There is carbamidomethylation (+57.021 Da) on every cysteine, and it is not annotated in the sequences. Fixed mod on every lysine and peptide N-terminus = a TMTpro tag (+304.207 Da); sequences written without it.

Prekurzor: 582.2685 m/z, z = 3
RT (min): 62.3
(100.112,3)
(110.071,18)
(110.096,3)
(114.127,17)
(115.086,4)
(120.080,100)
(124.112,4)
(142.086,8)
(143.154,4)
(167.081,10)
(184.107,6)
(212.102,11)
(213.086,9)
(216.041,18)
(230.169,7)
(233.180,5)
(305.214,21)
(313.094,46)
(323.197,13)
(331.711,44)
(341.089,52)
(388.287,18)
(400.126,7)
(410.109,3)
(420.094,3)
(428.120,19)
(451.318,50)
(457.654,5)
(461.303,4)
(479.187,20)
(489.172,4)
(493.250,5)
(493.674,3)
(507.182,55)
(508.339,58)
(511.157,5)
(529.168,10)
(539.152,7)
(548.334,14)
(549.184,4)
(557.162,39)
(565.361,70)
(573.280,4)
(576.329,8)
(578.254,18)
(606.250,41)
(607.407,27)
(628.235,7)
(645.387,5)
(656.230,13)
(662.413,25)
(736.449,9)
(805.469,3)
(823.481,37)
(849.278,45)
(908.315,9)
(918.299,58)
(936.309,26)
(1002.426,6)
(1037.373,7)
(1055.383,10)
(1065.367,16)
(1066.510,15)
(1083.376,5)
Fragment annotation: y2 565.36, y1 451.32, y3^2 331.71, y3 662.41, tag ion 305.21, b6-H2O 1065.37, y2-NH3 548.33, y3-NH3^2 323.20, a6 1055.38, y3-NH3 645.39, b6 1083.38
Candidate: S[+79.9663]EGT[+79.9663]M[+15.9949]PPNK
Chance of being right: 0.85
Lower-ranked matches: none
Modifications: phosphorylation on S1, phosphorylation on T4 and oxidation on M5
Theoretical neutral mass: 1743.7801 Da
Explained intensity: 23%
Protein: Homeobox and leucine zipper protein Homez (HOMEZ, Q8IX15)
Taxon: Homo sapiens
Precursor neutral mass: 1743.784 Da

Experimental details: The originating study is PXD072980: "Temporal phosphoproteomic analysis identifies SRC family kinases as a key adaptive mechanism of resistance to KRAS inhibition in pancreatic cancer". Biological source: Homo sapiens. Sample details: strain: Panc 04.03; material: pancreatic cancer cells. Digestion of the proteins employed trypsin. Fragmentation was carried out by HCD, with Orbitrap Exploris 480 as the instrument.